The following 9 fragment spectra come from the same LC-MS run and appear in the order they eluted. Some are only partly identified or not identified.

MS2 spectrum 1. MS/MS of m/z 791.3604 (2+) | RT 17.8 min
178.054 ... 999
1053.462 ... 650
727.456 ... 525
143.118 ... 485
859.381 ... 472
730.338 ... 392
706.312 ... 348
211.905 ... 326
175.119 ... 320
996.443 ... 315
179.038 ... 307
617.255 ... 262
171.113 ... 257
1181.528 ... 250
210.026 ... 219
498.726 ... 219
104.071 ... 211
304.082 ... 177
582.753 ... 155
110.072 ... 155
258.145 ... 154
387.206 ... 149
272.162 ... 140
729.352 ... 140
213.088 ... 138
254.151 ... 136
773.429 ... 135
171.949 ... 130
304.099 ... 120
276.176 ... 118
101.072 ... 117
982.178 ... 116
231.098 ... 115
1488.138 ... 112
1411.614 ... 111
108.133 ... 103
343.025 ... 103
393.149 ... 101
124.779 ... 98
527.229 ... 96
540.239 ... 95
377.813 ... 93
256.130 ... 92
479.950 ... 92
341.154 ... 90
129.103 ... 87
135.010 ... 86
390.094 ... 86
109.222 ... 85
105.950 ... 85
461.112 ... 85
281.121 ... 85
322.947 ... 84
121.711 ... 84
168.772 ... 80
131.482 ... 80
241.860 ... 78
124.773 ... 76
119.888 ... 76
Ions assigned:
1053.462: y_9
143.118: a_2
859.381: y_7
730.338: y_6
706.312: y_12++
175.119: y_1
996.443: y_8
617.255: y_5
171.113: b_2
1181.528: y_10
498.726: y_8++
582.753: y_10-NH3++
110.072: imm H
272.162: b_3
213.088: int(TE-H2O)
254.151: b_3-H2O
101.072: imm Q
231.098: int(TE)
1411.614: y_12
527.229: y_9++
First choice: AVTEQGHELSN(-17.03)EER (favoured)

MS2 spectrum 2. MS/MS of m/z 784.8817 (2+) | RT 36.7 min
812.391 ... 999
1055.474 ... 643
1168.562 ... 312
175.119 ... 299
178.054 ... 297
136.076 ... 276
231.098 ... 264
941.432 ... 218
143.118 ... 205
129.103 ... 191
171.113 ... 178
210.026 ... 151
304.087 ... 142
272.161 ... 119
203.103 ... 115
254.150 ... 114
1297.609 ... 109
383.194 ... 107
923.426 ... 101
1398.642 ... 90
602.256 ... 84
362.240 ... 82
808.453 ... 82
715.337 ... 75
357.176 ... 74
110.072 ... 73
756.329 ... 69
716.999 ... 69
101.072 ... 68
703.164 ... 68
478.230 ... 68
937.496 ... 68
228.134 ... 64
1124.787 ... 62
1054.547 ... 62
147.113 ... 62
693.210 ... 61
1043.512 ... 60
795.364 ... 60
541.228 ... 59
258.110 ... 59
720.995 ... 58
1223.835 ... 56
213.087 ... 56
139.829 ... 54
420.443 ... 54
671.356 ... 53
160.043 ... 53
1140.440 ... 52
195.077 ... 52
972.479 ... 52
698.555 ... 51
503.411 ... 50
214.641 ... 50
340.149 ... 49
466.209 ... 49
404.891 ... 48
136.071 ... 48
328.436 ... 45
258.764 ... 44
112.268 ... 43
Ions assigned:
812.391: y_7
1055.474: y_9
175.119: y_1
231.098: int(TE)
941.432: y_8
143.118: a_2
171.113: b_2
272.161: b_3
203.103: int(TE-CO)
254.150: b_3-H2O
383.194: b_4-H2O
923.426: y_8-H2O
1398.642: y_12
602.256: y_5
715.337: y_6
357.176: int(ELN)
228.134: int(LN)
1054.547: b_10
795.364: y_7-NH3
213.087: int(TE-H2O)
First choice: AVTELNEPLSNED(-18.01)R (outside chance) / AVTELNEPLSNE(-18.01)DR (outside chance) / AVTELNEPLS(-18.01)NEDR (outside chance)

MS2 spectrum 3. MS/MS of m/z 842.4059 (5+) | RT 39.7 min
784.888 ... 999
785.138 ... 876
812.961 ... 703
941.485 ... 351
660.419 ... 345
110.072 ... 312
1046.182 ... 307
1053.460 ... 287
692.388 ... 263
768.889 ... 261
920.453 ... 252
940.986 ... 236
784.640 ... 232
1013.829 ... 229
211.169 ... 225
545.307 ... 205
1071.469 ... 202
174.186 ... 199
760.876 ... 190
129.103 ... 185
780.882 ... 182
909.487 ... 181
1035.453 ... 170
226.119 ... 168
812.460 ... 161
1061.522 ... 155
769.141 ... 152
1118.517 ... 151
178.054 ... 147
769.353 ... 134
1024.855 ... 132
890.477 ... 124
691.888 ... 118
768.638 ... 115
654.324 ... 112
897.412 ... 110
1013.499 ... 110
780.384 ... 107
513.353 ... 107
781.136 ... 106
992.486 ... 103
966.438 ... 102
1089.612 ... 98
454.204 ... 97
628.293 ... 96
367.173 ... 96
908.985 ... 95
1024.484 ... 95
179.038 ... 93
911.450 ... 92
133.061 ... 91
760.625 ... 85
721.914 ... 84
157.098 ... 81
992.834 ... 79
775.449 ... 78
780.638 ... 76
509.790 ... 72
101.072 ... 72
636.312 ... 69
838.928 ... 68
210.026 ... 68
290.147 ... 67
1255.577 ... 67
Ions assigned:
941.485: y_16++ 13C
660.419: y_5
110.072: imm H
1053.460: b_10-H2O
940.986: y_16++
1013.829: y_27+++ 13C
545.307: y_9++
1071.469: b_10
129.103: y_1-H2O
909.487: y_16-CH4SO++ 13C
769.353: b_7
890.477: y_7
654.324: b_6
897.412: b_8
1013.499: y_27+++
513.353: y_4
966.438: b_9-H2O
1089.612: y_9
454.204: b_4
367.173: b_3
908.985: y_16-CH4SO++
775.449: y_6
509.790: y_8++
101.072: imm Q
636.312: b_6-H2O
First choice: TQHSSLDQSSPPQSGVSTSYNHPVLGM(+15.99)YDAKDDFPLRK picked at isotope +2 (probable)
Chemical formula: C181H277N51O63S

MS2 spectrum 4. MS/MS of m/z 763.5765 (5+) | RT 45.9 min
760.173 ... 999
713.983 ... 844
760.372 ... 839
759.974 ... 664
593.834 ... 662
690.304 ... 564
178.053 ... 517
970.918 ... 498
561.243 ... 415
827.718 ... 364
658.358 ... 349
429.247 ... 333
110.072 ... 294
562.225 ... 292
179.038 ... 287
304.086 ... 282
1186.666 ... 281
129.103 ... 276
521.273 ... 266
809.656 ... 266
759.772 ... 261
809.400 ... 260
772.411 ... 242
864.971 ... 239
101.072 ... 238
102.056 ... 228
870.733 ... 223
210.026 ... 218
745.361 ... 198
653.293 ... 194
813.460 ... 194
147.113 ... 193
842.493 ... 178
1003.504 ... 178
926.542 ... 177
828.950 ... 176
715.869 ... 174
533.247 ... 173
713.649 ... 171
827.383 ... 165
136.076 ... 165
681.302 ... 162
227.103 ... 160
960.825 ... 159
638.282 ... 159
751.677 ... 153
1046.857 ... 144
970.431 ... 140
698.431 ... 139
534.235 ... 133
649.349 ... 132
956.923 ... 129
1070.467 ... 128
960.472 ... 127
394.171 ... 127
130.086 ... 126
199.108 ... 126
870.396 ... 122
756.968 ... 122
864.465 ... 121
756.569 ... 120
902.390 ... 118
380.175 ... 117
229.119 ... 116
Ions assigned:
760.173: parent-NH3^5 13C
760.372: parent-NH3^5 13C2
759.974: parent-NH3^5
593.834: y_10++
970.918: b_16-NH3++
561.243: b_5-H2O
658.358: y_11++
429.247: y_4
110.072: imm H
562.225: b_5-NH3
1186.666: y_10
129.103: y_1-H2O
759.772: parent-H2O^5
772.411: y_13++
864.971: y_15++ 13C
101.072: a_1
102.056: imm E
653.293: b_16+++
813.460: y_7
147.113: y_1
1003.504: y_25+++
926.542: y_8
828.950: y_14++
715.869: y_12++
136.076: imm Y
227.103: int(PE)
970.431: b_16-H2O++
698.431: y_6
649.349: y_11-H2O++
1070.467: b_18-NH3++
394.171: b_7-H2O++
130.086: y_1-NH3
199.108: int(PE-CO)
864.465: y_15++
902.390: b_15-NH3++
229.119: int(LD)
First choice: QPESHPEETEEELREHQALLDEPYLDRLPGQK picked at isotope +1 (probable)
Chemical formula: C164H254N46O59

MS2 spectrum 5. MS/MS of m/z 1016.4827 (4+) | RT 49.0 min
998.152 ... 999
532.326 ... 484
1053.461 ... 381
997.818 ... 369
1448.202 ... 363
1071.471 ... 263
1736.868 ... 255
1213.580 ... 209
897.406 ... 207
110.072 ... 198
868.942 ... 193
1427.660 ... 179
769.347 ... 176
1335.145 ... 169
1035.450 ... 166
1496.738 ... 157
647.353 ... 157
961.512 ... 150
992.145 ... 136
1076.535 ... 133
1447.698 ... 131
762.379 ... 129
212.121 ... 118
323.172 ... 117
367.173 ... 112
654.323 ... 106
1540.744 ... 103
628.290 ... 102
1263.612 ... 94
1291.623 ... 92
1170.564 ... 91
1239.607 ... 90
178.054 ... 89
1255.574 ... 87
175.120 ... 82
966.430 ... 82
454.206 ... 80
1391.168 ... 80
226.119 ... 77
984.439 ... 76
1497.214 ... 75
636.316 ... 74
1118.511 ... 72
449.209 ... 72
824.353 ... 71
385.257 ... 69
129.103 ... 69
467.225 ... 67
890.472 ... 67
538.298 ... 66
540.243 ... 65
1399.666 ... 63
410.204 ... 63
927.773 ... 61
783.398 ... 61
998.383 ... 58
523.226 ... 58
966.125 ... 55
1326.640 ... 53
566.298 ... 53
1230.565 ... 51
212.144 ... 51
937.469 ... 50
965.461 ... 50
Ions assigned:
998.152: y_27+++ 13C
532.326: y_4
1053.461: b_10-H2O
997.818: y_27+++
1448.202: y_26++ 13C
1071.471: b_10
1736.868: y_15
1213.580: y_21++
897.406: b_8
110.072: imm H
868.942: y_15++
1427.660: y_12
769.347: b_7
1335.145: y_24++
647.353: y_5
961.512: y_8
1076.535: y_9
1447.698: y_26++
762.379: y_6
323.172: int(PPQ)
367.173: b_3
654.323: b_6
1540.744: y_13
1291.623: y_23++
1239.607: y_10
175.120: y_1
966.430: b_9-H2O
454.206: b_4
226.119: int(PQ)
984.439: b_9
636.316: b_6-H2O
449.209: b_8++
385.257: y_3
467.225: int(PPQSG)
890.472: y_7
410.204: int(SPPQ)
523.226: b_5-H2O
1326.640: y_24-NH3++
566.298: int(PPQSGV)
937.469: y_16++
965.461: y_26+++
First choice: TQHSSLDQSSPPQSGVSTSYNHPVLGMYDAKDDFPLR picked at isotope +1 (secure)
Chemical formula: C175H265N49O61S

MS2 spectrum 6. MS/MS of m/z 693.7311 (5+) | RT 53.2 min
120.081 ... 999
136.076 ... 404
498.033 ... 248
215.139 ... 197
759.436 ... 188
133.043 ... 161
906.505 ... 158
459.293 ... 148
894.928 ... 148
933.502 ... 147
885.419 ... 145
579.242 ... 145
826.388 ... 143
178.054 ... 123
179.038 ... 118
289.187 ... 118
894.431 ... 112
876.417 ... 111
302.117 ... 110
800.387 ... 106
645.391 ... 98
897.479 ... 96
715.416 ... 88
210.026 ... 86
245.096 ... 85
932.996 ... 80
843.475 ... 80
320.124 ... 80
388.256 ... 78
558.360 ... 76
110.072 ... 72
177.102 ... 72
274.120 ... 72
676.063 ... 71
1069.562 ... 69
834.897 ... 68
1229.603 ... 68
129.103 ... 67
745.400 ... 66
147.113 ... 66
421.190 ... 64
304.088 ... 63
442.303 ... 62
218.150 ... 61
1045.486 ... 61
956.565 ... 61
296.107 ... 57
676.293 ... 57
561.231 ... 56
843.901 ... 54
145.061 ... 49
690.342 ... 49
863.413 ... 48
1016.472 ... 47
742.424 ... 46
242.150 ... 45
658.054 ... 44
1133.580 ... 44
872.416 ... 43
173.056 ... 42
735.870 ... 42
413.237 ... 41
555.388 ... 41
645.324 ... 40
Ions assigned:
120.081: imm F
136.076: imm Y
759.436: y_8
133.043: imm C(cam)
906.505: y_9
459.293: y_5
894.928: b_17++ 13C
885.419: b_17-H2O++
289.187: y_3
894.431: b_17++
302.117: b_3-H2O
800.387: b_15++
645.391: y_7
245.096: int(PM(+15.99))
320.124: b_3
388.256: y_4
558.360: y_6
110.072: imm H
1069.562: y_10
834.897: b_16-H2O++
1229.603: y_11
129.103: y_1-H2O
745.400: b_7
147.113: y_1
218.150: y_2
843.901: b_16++
145.061: a_2
1016.472: b_19++
242.150: int(AVA)
1133.580: b_11
173.056: b_2
735.870: b_14++
First choice: N(+0.98)GFAVVRPPGHHAEESTPM(+15.99)GFC(+57.02)YFNSVAVAAK (probable)
Chemical formula: C154H226N42O46S2 | Mass error: +3.3 ppm

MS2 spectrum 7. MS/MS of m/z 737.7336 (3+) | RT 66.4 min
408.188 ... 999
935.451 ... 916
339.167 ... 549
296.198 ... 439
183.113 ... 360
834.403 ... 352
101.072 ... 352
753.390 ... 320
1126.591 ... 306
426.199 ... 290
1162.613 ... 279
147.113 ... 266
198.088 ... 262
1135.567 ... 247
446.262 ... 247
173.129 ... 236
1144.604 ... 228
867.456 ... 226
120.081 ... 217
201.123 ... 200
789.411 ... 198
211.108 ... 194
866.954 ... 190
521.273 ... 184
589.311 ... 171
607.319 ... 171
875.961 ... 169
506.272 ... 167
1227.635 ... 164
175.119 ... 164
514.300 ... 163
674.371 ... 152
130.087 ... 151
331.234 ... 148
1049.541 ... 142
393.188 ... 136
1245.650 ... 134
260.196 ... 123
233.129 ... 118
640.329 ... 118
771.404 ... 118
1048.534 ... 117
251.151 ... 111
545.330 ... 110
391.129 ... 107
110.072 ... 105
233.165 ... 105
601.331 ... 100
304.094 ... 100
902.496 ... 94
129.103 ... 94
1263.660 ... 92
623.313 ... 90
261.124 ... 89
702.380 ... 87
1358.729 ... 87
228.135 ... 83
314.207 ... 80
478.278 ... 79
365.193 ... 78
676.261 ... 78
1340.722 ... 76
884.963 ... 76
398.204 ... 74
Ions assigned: no assignments
First choice: no reliable match

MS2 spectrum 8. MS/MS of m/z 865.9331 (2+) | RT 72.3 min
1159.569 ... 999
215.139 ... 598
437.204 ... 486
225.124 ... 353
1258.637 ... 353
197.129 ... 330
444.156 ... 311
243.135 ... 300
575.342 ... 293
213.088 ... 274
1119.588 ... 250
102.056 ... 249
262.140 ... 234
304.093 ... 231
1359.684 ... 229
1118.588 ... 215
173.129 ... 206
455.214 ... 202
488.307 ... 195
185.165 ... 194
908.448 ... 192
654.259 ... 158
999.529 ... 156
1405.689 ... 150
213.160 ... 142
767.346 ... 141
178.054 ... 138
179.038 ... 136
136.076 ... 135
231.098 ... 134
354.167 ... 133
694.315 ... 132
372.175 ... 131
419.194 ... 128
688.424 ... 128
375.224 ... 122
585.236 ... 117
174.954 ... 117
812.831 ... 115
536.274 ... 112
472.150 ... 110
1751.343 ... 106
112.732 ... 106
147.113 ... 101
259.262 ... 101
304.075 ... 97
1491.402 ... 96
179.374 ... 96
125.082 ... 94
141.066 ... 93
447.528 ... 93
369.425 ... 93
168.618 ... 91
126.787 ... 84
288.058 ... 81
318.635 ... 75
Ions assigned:
1159.569: y_10
215.139: a_2
225.124: b_2-H2O
1258.637: y_11
243.135: b_2
575.342: y_5
213.088: int(ET-H2O)
102.056: a_1
262.140: y_2
1359.684: y_12
455.214: b_4-H2O
488.307: y_4
185.165: int(VL-CO)
999.529: y_9
213.160: int(VL)
231.098: int(ET)
354.167: b_3-H2O
372.175: b_3
688.424: y_6
375.224: y_3
472.150: int(VC(+57.02)N(-17.03)D)
147.113: y_1
First choice: ELETVC(+57.02)N(-17.03)DVLSLLDK (favoured)

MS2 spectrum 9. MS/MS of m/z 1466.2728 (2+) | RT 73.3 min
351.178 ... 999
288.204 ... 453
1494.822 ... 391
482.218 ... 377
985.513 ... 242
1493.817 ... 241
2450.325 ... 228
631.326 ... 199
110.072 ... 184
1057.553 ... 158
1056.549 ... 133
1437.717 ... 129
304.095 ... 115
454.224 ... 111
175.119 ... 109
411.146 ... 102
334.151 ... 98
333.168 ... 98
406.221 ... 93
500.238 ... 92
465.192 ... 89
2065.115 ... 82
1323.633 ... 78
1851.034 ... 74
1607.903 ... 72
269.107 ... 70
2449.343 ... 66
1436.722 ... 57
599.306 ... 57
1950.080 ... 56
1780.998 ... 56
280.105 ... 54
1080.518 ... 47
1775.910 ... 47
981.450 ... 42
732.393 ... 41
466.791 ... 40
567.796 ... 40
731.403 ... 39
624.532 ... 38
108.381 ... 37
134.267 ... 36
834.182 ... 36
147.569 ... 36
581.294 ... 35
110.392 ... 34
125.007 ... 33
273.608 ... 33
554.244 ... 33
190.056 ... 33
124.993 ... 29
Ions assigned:
351.178: b_3
288.204: y_2
1494.822: y_14
482.218: b_4
985.513: y_9
631.326: y_5
110.072: imm H
1057.553: y_10 13C
1056.549: y_10
1437.717: b_14 13C
454.224: a_4
175.119: y_1
334.151: b_3-NH3
333.168: b_3-H2O
500.238: int(PSTVD)
465.192: b_4-NH3
2065.115: y_20
1323.633: b_13
1851.034: y_18
1607.903: y_15
269.107: int(HM)
2449.343: y_24
1436.722: b_14
599.306: int(PSTVDV)
1950.080: y_19
1080.518: b_10
1775.910: b_17
981.450: b_9
First choice: VNHMPSTVDVATALPLQ(+0.98)VAPSAVPMDLR picked at isotope +1 (probable)
Chemical formula: C128H212N34O40S2

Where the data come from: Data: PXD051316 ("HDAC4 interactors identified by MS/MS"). Species of origin: Homo sapiens. Sample details: strain: SK-LMS-1; material: cell lysate; genotype: HDAC4-GFP expression; treatment: HDAC4-GFP pull-down (GFP-Trap beads); extract: immunoprecipitate, in-gel trypsin digest; method: nano LC-MS/MS, Top20 data-dependent acquisition. enzyme=trypsin. Fragmentation: HCD.